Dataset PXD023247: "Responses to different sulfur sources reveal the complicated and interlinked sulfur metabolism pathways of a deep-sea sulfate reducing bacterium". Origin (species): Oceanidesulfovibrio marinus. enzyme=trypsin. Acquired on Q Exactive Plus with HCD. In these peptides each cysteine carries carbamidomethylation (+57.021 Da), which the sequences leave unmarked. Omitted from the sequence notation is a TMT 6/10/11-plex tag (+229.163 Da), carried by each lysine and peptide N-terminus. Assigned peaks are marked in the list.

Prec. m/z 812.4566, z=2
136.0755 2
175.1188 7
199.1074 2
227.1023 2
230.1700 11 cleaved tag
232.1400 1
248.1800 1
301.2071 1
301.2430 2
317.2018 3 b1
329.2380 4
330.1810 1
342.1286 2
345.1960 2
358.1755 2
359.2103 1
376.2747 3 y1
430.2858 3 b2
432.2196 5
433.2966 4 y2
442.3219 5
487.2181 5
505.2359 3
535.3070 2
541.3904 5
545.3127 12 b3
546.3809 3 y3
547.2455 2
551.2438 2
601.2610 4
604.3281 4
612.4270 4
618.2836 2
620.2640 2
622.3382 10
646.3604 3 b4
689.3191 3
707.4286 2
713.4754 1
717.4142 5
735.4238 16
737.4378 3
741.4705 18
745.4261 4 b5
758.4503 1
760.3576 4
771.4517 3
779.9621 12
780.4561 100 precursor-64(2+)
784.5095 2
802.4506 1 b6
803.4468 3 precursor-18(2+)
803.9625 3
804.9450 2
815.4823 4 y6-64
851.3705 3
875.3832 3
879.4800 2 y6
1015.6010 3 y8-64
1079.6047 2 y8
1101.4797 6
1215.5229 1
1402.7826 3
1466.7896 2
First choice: SLDTVGM(+15.99)ELGK, 0.90
Formula: C64[13C]8H124N14[15N]2O23S
Matched intensity: 47%
Bonds covered: 9 of 10
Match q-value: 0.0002
Measured neutral mass: 1622.899 Da
Likely also present: AYASLPPYENPEDAAADAADR [z=3] - 175.12 = y1, 432.22 = y4, 535.31 = b3, 547.25 = y5, 618.28 = y6, 622.34 = b4, 689.32 = y7, 735.42 = b5, 760.36 = y8, 875.38 = y9, 1101.48 = y11, 1215.52 = y12